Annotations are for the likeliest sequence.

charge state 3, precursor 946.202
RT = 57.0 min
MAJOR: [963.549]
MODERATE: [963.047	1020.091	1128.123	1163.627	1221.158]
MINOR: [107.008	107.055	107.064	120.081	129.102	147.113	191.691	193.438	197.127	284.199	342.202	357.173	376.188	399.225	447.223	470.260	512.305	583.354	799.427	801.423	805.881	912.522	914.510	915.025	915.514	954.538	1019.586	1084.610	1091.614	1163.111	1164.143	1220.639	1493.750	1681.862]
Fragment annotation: imm F (120.081); y(1)-H2O+ (129.102); y(1)+ (147.113); b(3)+ (284.199); int(ILD) (342.202); y(4)+ (376.188); int(GILD) (399.225); y(5)+ (447.223); b(5)+ (512.305); b(6)+ (583.354); b(8)+ (799.427); y(18)++ (914.510); y(19)-NH3++ (954.538); y(19)++ (963.047); y(19)++ iso1 (963.549); y(20)++ (1019.586); y(20)++ iso1 (1020.091); y(24)++ (1220.639)
Sequence: LGILDASEIPPTFGVIDRVIGIIAGGDK (90%)
PTMs: none
Intensity explained: 66%
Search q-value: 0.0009
Taxon: Cellulophaga lytica
Precursor neutral mass: 2835.584 Da
Order taken from the database: L1-I3, S7-E8, P11-I23, G25-D27

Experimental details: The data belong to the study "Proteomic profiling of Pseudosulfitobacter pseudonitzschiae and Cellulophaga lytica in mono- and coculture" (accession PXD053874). The study covers Cellulophaga lytica and Pseudosulfitobacter pseudonitzschiae. Sample conditions: material: cells from agar colonies; medium: RMAR agar (1.2% agar). Enzymatic digestion was performed using trypsin. The measurements used Orbitrap Exploris 480 as the mass spectrometer and HCD for fragmentation.